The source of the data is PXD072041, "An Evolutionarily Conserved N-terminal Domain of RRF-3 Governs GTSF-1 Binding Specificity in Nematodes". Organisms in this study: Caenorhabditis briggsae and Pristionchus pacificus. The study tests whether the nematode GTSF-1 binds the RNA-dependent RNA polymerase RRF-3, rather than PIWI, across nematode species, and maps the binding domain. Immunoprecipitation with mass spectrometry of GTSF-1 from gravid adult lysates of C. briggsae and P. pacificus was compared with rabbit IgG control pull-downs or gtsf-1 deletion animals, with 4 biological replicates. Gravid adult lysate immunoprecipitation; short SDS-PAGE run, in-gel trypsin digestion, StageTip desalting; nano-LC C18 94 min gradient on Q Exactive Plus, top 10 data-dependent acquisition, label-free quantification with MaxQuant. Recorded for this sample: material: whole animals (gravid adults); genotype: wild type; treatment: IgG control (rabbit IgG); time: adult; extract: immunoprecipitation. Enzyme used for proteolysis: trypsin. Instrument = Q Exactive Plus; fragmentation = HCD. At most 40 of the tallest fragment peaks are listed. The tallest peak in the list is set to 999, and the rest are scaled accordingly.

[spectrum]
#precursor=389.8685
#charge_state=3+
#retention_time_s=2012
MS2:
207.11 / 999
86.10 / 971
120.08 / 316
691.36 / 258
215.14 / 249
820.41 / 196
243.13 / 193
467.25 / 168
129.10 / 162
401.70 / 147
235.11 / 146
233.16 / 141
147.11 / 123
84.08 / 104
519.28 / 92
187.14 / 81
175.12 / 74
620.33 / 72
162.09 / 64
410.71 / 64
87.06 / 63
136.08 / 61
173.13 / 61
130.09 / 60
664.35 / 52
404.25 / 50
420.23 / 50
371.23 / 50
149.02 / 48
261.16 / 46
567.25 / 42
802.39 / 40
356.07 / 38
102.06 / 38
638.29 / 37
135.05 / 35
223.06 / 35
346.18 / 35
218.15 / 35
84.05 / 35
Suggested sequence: SFLEATDKEK
Confidence: toss-up
Could also be: SFIEATDKEK, toss-up
Assignments (top candidate): a2 at 207.11; immonium L/I at 86.10; immonium F at 120.08; y6 at 691.36; LE-CO internal at 215.14; y7 at 820.41; LE internal at 243.13; y8 2+ at 467.25; y1-H2O at 129.10; y7-H2O 2+ at 401.70; b2 at 235.11; FL-CO internal at 233.16; y1 at 147.11; immonium K-NH3 at 84.08; y4 at 519.28; y5 at 620.33; y7 2+ at 410.71; y1-NH3 at 130.09; y3 at 404.25; FL internal at 261.16; y7-H2O at 802.39; immonium E at 102.06; y6 2+ at 346.18; immonium E-H2O at 84.05